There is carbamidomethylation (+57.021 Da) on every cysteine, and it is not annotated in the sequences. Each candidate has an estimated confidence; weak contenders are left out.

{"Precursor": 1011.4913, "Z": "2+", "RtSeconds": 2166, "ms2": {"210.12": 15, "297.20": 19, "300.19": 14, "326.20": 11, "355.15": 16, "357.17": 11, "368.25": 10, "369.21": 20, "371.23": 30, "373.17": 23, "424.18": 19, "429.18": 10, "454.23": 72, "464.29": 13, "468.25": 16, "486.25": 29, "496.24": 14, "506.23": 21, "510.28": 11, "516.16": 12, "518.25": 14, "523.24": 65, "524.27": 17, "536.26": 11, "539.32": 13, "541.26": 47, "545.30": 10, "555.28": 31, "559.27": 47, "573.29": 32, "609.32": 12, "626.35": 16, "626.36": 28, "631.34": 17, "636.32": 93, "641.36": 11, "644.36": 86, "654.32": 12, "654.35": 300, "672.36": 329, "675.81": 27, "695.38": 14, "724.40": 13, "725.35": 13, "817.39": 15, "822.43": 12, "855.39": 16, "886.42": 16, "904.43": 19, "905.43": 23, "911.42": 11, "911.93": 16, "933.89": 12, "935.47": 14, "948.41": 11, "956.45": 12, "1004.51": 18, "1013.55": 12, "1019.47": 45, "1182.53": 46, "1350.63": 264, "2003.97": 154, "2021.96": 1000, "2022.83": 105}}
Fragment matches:
371.23 b4+
373.17 internal-SLGD
468.25 b5-H2O+
486.25 b5+
518.25 y5+
555.28 b6-H2O+
573.29 b6+
631.34 y6+
644.36 a7+
654.35 b7-H2O+
672.36 b7+
675.81 y13++
725.35 y14++
817.39 y8+
822.43 b9-H2O+
886.42 y9-H2O+
904.43 y9+
911.42 y18++
1019.47 y10+
1182.53 y11+
1350.63 y13+
2021.96 precursor+
What it could be:
  LSLGDSVPAYDSGELNAEGK	99%
PTMs: none | Formula: C86H136N22O34 | Share of listed intensity explained: 69% | Source protein: Glutamate synthase (NADPH) small chain GltD (gltD, A0A0H3CCY2) | Protein positions: 271-290

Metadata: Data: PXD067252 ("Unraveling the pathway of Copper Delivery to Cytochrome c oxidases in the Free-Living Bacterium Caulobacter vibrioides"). The sample derives from Caulobacter vibrioides NA1000. Experimental condition: strain: NA1000; material: whole cells. Digestion enzyme: trypsin. The measurements were made on timsTOF Pro.